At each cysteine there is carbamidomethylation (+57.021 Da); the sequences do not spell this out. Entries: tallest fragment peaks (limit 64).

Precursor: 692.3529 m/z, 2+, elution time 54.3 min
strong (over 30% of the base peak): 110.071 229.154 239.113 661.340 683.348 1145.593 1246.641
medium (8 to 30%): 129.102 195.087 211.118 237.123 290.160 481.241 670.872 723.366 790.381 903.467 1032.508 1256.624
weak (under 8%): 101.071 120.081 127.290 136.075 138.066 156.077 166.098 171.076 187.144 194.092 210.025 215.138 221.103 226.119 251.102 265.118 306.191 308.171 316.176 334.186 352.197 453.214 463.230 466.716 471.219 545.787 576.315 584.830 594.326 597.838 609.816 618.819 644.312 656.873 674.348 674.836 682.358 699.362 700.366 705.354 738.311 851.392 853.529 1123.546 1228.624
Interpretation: HTIELEPNRQF
Confidence: 0.99
Runners-up: none close
PTMs: none
Molecular formula: C61H94N18O19
Error: -2.2 ppm
Intensity explained: 69%
Backbone bonds with an ion: 8 of 10
Protein match: Protein pelota homolog (PELO, Q9BRX2)
Protein positions: 100-110
Measured neutral mass: 1382.691 Da
Order not shown by the fragments: P7-R9
Ion assignments: {"immonium H": 110.071, "prec-H2O(2+)": 683.348, "b2": 239.113, "y9": 1145.593, "y5": 661.340, "y10": 1246.641, "y8": 1032.508, "y7": 903.467, "y6": 790.381, "b4": 481.241, "b6": 723.366, "a2": 211.118, "int TI-CO": 187.144, "b5-H2O": 576.315, "b6-H2O": 705.354, "b10(2+)": 609.816, "y5-NH3": 644.312, "b4-H2O": 463.230, "b3": 352.197, "b5": 594.326, "b2-H2O": 221.103, "b3-H2O": 334.186, "immonium F": 120.081, "int TI": 215.138, "immonium Q": 101.071, "y10-H2O": 1228.624, "b9(2+)": 545.787}

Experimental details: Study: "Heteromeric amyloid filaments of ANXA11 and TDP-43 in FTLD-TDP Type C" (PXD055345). The sample comes from Homo sapiens. Conditions of this sample: material: prefrontal cortex, sarkosyl-insoluble filament extract; clinical group: FTLD-TDP type C; extract: sarkosyl-insoluble, chymotrypsin digest; fraction: 2. Enzyme used for proteolysis: chymotrypsin. Spectra from Q Exactive Plus, fragmentation method HCD.